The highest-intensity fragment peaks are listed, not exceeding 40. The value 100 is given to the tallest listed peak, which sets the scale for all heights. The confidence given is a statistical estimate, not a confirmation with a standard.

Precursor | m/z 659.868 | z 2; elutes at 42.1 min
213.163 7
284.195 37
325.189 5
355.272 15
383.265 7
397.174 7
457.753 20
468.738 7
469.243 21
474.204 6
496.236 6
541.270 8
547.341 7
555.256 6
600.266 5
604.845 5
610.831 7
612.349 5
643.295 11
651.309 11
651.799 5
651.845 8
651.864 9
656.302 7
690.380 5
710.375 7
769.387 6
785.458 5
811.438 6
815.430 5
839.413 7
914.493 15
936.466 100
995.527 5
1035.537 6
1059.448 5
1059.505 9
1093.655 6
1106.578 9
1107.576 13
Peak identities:
ion	m/z
y6	710.38
y7	839.41
y8	936.47
y8++	468.74
y9	1035.54
y10	1106.58
b2	213.16
b3	284.20
b4	383.27
a4	355.27
internal PESTVE	643.30
Top hit: VLAVPESTVEFK (90%)
Modified residues: none | Formula: C61H99N13O19 | Monoisotopic mass: 1317.7180 Da | Cleavages seen: 5 of 11 | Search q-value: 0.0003 | Measured neutral mass: 1317.721 Da

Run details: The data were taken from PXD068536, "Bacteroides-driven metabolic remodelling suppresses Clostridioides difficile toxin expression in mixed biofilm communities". Sample species: Phocaeicola dorei CL02T00C15. Sample details: strain: CL02T00C15; medium: SAB+ broth. Digestion: trypsin. Instrument for these spectra: timsTOF Pro.